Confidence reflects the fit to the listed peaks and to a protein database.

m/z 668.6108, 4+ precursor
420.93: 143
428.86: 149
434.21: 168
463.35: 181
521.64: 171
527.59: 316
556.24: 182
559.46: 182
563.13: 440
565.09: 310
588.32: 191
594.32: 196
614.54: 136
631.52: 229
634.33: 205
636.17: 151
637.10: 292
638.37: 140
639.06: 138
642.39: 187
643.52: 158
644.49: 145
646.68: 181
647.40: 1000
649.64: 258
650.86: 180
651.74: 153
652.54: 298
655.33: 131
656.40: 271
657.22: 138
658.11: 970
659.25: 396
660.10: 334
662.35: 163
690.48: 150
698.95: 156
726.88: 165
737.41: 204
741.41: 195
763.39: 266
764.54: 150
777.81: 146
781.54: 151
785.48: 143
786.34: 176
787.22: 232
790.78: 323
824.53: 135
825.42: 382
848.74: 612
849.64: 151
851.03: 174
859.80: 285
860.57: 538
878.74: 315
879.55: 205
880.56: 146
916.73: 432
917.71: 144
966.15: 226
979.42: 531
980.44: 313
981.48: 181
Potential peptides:
1) KAINEGKVLFVDQHLSETVEQMR - 99%
PTMs: none; Elemental formula: C116H191N33O37S; Calculated mass: 2670.3799 Da; Bonds covered: 13 of 22; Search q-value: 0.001
Identified fragments: 420.93 (b8²⁺) | 434.21 (y3) | 527.59 (b14³⁺) | 556.24 (b5) | 563.13 (y4) | 565.09 (b15³⁺) | 658.11 (b12²⁺) | 662.35 (y5) | 741.41 (b7) | 763.39 (y6) | 764.54 (y6 13C) | 786.34 (y13²⁺) | 790.78 (b14²⁺) | 848.74 (y22³⁺) | 859.80 (y14²⁺) | 916.73 (y15²⁺) | 966.15 (y16²⁺) | 979.42 (y8) | 980.44 (y8 13C)

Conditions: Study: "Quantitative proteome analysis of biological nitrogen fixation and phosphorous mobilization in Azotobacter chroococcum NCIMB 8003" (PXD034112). Experimental condition: organism: Azotobacter chroococcum; strain: NCIMB 8003; material: cells. Proteolysis: trypsin. Instrument: Orbitrap Fusion (fragmentation by CID). Fragment m/z values are accurate only to about 0.5.